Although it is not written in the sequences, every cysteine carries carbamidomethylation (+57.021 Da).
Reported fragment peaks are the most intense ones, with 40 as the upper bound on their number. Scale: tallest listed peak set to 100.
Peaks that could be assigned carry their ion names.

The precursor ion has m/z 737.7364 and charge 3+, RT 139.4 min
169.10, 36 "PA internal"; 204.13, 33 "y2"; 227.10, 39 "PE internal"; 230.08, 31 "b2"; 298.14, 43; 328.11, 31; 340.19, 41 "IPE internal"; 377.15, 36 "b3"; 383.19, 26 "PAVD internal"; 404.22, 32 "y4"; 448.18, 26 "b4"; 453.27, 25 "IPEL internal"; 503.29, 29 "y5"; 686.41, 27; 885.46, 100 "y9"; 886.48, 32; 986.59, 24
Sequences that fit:
1. NDFASIPELILLPAVDVAEGK [90%]
PTMs: none; Elemental formula: C101H163N23O32; Intensity explained: 74%; Backbone bonds with an ion: 7 of 20; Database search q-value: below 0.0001; Order not fixed by the main ion series: N1-D2, S5-L12, P13-D16, A18-E19, G20-K21

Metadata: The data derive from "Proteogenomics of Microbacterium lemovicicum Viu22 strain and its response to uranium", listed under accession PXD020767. The sample derives from Microbacterium sp. LEw-1055. Sample details: strain: Viu22. enzyme=trypsin. Analysis was carried out on Q Exactive HF.